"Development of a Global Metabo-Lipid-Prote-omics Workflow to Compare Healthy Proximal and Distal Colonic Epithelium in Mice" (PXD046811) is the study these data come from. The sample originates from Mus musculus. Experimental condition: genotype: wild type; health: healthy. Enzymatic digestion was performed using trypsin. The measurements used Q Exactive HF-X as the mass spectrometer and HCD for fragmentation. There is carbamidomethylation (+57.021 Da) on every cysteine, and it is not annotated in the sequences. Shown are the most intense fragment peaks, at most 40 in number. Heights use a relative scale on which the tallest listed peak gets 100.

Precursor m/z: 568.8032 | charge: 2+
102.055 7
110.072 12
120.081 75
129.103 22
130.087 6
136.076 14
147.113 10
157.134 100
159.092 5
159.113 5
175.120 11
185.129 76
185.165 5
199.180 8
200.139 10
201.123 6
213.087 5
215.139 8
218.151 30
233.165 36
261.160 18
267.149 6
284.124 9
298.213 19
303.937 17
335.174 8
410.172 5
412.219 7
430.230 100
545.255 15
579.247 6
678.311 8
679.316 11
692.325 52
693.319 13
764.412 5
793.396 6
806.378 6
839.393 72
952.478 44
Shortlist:
#1 AIIFFDPDAK [99%]
Calculated mass: 1135.5914 Da
Precursor error: +0.4 ppm
Matched intensity: 82%
Bond coverage: 7 of 9
Protein: Hepatocyte nuclear factor 4-alpha (Hnf4a, P49698)
Species: Mus musculus
Stretches of unproven order: A1-I2, P7-D8
Fragment ions: 147.113 = y1 | 218.151 = y2 | 430.230 = y4 | 545.255 = y5 | 692.325 = y6 | 839.393 = y7 | 952.478 = y8 | 185.129 = b2 | 298.213 = b3 | 129.103 = y1-H2O | 130.087 = y1-NH3 | 200.139 = y2-H2O | 201.123 = y2-NH3 | 412.219 = y4-H2O | 157.134 = a2 | 213.087 = int. DP | 233.165 = int. IF-CO | 261.160 = int. IF | 284.124 = int. PDA | 410.172 = int. FFD | 120.081 = F immonium